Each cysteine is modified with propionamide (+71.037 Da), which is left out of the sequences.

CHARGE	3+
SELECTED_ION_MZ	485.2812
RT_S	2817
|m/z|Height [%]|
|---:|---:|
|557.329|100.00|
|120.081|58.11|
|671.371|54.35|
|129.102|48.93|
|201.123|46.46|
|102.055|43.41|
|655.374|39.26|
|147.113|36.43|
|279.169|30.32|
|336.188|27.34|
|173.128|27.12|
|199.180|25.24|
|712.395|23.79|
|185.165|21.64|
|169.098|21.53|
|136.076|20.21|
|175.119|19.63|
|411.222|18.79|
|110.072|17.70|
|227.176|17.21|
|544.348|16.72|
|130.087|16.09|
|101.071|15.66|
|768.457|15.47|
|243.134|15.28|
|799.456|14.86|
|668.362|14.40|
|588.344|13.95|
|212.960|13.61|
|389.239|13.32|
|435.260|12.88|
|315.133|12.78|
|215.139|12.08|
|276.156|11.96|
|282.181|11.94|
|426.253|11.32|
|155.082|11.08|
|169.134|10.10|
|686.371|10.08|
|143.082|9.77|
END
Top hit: KVIEGQLEPALEK
ID confidence: 99%
PTMs: none; Formula: C65H112N16O21; Theoretical neutral mass: 1452.8188 Da; Mass error: +2.0 ppm; Bond coverage: 6 of 12; Protein's organism: Bos taurus; Observed mass: 1452.822 Da; Stretches of unproven order: K1-Q6, P9-A10
Annotation: imm. Q (101.071), imm. E (102.055), y1-18 (129.102), y1-17 (130.087), y1 (147.113), y2 (276.156), y5(2+) (279.169), internal PAL (282.181), y3 (389.239), internal LEPA (411.222), y5 (557.329), b6 (655.374), y6-18 (668.362), y6 (686.371), b7 (768.457), y7 (799.456)

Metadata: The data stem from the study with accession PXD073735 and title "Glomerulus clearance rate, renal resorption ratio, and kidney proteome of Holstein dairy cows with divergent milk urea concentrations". This one is from Bos taurus. The sample: strain: German Holstein; material: kidney cortex and medulla; medium: total mixed ration, 15% crude protein. Proteolytic enzyme: trypsin. Which instrument? Q Exactive HF.